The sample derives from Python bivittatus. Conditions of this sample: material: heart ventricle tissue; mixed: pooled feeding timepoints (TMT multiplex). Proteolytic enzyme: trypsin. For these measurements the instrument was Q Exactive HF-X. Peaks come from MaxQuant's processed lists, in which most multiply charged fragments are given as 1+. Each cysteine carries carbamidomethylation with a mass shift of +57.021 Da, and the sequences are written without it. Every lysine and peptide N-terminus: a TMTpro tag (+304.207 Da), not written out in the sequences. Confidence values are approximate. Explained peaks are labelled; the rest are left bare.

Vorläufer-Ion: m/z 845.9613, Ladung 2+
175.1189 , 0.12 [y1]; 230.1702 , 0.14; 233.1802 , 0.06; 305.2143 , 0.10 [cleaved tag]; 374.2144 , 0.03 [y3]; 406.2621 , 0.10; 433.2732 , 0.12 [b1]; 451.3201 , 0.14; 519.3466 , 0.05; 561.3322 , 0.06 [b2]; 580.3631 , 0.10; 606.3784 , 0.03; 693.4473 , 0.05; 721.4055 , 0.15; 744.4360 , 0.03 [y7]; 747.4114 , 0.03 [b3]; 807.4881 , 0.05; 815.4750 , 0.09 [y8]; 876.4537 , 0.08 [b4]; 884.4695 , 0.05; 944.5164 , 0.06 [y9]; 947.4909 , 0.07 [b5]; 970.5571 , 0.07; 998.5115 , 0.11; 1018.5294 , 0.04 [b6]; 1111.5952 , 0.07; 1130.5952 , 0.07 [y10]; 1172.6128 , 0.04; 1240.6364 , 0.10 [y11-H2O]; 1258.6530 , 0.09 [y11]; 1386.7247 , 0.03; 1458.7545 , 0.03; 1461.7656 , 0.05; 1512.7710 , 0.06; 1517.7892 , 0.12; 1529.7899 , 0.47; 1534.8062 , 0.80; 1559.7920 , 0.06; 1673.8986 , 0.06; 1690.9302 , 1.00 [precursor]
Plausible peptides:
1) QQWEAASLVAQR, probability 0.99
PTMs: only the fixed ones; Theoretical neutral mass: 1689.9123 Da; Precursor error: -2.5 ppm; Explained intensity: 42%; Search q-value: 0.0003; Protein's organism: Python bivittatus; Observed mass: 1689.908 Da; Residues whose order the peaks leave open: S7-V9, A10-Q11